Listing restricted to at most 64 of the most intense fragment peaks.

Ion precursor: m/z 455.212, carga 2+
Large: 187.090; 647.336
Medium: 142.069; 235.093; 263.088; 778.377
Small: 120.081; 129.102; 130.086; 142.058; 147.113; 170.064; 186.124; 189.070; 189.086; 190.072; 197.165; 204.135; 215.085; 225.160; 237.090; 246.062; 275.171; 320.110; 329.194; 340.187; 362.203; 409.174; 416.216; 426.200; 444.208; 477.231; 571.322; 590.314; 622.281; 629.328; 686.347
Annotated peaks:
147.113 y1 +K
204.135 y2 +G
275.171 y3 +A
362.203 y4 +S
477.231 y5 +D
590.314 y6 +L
647.336 y7 +G
778.377 y8 +M
263.088 b2 +MM
320.110 b3 +G
129.102 y1-H2O
130.086 y1-NH3
186.124 y2-H2O
629.328 y7-H2O
235.093 a2
189.070 MG internal
Interpretation: MMGLDSAGK
Posterior probability: 99%
Formula: C36H64N10O13S2
Bonds covered: 8 of 8
Protein's organism: Homo sapiens
Order not fixed by the main ion series: none

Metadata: Source organism: Homo sapiens. The data were collected using HCD fragmentation.